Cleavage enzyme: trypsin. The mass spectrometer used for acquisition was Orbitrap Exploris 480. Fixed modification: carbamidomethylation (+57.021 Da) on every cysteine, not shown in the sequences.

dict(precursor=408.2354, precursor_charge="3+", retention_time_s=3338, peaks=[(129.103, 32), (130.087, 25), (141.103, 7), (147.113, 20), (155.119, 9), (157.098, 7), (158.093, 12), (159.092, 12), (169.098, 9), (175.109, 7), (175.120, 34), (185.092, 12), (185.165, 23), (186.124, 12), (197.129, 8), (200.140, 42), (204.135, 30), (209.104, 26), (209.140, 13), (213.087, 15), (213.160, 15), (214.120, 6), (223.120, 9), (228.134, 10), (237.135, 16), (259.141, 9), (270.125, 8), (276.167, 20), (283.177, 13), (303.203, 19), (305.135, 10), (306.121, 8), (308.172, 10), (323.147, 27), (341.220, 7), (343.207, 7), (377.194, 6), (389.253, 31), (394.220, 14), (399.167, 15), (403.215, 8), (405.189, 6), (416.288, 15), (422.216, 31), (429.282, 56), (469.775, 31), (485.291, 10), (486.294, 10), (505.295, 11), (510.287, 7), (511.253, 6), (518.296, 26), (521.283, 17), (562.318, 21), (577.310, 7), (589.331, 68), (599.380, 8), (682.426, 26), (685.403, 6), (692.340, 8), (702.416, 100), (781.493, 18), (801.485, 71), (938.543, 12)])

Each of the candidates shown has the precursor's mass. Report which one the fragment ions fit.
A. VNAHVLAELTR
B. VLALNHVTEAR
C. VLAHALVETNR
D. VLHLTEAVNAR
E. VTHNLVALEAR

The answer is A. Match counts for b and y ions: 14 for A, 3 for B, 3 for C, 3 for D and 2 for E.

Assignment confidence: 99%
Fragment assignments: y1-NH3 158.093; y1 175.120; int. VL-CO 185.165; a2 186.124; int. AH 209.104; int. HV-CO 209.140; int. VL 213.160; b2 214.120; int. HV 237.135; y2-NH3 259.141; y2 276.167; int. AHV 308.172; int. NAH 323.147; y3 389.253; a4 394.220; b4-NH3 405.189; b4 422.216; y8++ 469.775; y9++ 505.295; y4 518.296; b5 521.283; y10++ 562.318; y5 589.331; y6 702.416; y7 801.485; y8 938.543
Probable second peptide in the scan: NILVVGPVPGKK (3+, m/z 407.60): y1 147.113; b2 228.134; b3 341.220; y4 429.282; y7 682.426; y8 781.493